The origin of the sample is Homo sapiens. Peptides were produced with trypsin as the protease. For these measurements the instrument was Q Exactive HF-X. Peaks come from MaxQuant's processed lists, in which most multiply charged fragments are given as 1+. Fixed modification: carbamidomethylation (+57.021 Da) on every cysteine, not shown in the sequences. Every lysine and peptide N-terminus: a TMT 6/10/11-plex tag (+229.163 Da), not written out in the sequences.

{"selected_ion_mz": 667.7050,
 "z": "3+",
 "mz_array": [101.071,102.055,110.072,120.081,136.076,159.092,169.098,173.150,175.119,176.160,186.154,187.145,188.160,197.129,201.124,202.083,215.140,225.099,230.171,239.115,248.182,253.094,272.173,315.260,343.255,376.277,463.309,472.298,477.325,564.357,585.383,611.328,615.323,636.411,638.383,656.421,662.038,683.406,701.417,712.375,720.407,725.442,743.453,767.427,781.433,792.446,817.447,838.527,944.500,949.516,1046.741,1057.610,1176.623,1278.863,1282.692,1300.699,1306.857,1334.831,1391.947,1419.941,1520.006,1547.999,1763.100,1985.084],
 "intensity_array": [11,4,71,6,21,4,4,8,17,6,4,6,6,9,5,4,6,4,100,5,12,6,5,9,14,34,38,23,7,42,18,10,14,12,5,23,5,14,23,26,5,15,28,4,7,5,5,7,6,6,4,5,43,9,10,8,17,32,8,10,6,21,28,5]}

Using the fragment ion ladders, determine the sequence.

Precursor record: m/z 667.7050 | charge 3+ | neutral mass 2000.093 Da.

Take water plus a proton (19.018) as the start and read the y series from the C-terminus:
y1 376.277: +357.259 = K(+229.16)
y2 463.309: +87.032 = S
y3 564.357: +101.048 = T
y4 701.417: +137.060 = H
y6 944.500: +243.083 = possibly D + Q, or E + N, or G + W
Between the last y ion and the whole peptide (MH+): 1056.60 = a gap that this step does not resolve

Series: b; read from: N-terminus; start: a proton (1.007):
b1 343.255: +342.248 = L/I with the terminal +229.16
b2 472.298: +129.043 = E
b3 585.383: +113.085 = L/I
b4 656.421: +71.038 = A
b5 743.453: +87.032 = S
b ion 1057.610: +314.157 = possibly Q + W
b ion 1300.699: +243.089 = possibly D + Q, or E + N, or G + W

Partial sequence: LELAS(314.157 Da)(243.089 Da)HTSK. L stands for leucine or isoleucine, which have the same mass.

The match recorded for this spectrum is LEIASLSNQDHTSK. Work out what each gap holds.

314.157: LSN, 314.159 by calculation
243.089: QD, 243.086 by calculation
Total: 2000.094 Da calculated, 2000.093 Da from the precursor.

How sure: 0.99
Fragment ions: 376.277 = y1 +K | 463.309 = y2 +S | 564.357 = y3 +T | 701.417 = y4 +H | 944.500 = y6 +QD | 343.255 = b1 +L | 472.298 = b2 +E | 585.383 = b3 +I | 656.421 = b4 +A | 743.453 = b5 +S | 1057.610 = b8 +LSN | 1300.699 = b10 +QD | 683.406 = y4-18 | 725.442 = b5-18 | 838.527 = b6-18 | 1282.692 = b10-18 | 315.260 = a1 | 662.038 = parent-17(3+) | 201.124 = SL internal | 202.083 = SN internal | 225.099 = DH-28 internal | 239.115 = HT internal | 253.094 = DH internal | 101.071 = imm. Q | 102.055 = imm. E | 110.072 = imm. H | 230.171 = intact tag